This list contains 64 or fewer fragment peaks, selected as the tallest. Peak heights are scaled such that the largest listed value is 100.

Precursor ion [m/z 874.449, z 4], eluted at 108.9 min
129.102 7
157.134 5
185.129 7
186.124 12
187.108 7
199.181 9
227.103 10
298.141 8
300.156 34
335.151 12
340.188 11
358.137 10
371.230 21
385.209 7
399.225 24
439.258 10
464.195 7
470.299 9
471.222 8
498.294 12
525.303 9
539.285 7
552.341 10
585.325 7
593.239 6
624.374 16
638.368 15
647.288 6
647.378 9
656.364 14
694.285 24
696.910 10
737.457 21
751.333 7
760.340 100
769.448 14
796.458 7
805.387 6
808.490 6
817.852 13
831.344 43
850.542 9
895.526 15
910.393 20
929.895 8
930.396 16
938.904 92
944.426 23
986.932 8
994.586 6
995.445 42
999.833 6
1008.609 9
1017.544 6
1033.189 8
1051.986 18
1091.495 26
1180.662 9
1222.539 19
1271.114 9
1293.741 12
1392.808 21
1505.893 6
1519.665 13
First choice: LADVVSAIGKPELVIIGANDPEAMFLHTEEC(cam)R
Confidence: secure
Modified residues: carbamidomethylation on C31 | Chemical formula: C153H248N40O49S2 | Matched intensity: 85% | Bonds covered: 25 of 31 | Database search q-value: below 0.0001 | Source protein: Adenosine kinase (adoK, P9WID5) | Protein positions: 129-160 | Species: Mycobacterium tuberculosis | Precursor neutral mass: 3493.767 Da
Fragment annotation: {"157.134": "a2", "185.129": "b2", "186.124": "int(GK)", "187.108": "int(VS)", "227.103": "int(PE)", "298.141": "int(PEA)", "300.156": "b3", "335.151": "y2", "340.188": "int(PEL)", "358.137": "int(GAND)", "371.230": "a4", "385.209": "int(ADVV)", "399.225": "b4", "439.258": "int(PELV)", "464.195": "y3", "470.299": "a5", "498.294": "b5", "552.341": "int(PELVI)", "585.325": "b6", "593.239": "y4", "638.368": "b13-H2O^2", "647.288": "y10^2", "647.378": "b13^2", "656.364": "b7", "694.285": "y5", "696.910": "b14^2", "751.333": "y12-H2O^2", "760.340": "y12^2", "769.448": "b8", "817.852": "y13^2", "831.344": "y6", "910.393": "y15^2", "929.895": "y16-H2O^2", "930.396": "y16-NH3^2", "938.904": "y16^2", "944.426": "y7", "986.932": "y17-NH3^2", "995.445": "y17^2", "999.833": "y27^3", "1051.986": "y18^2", "1091.495": "y8", "1180.662": "b12", "1222.539": "y9", "1271.114": "y22^2", "1293.741": "b13", "1392.808": "b14", "1505.893": "b15", "1519.665": "y12"}

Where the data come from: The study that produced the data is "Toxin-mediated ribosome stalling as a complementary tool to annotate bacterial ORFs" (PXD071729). Taxon: Mycobacterium tuberculosis H37Rv. Peptides were produced with trypsin as the protease. Mass spectrometer used: Orbitrap Eclipse.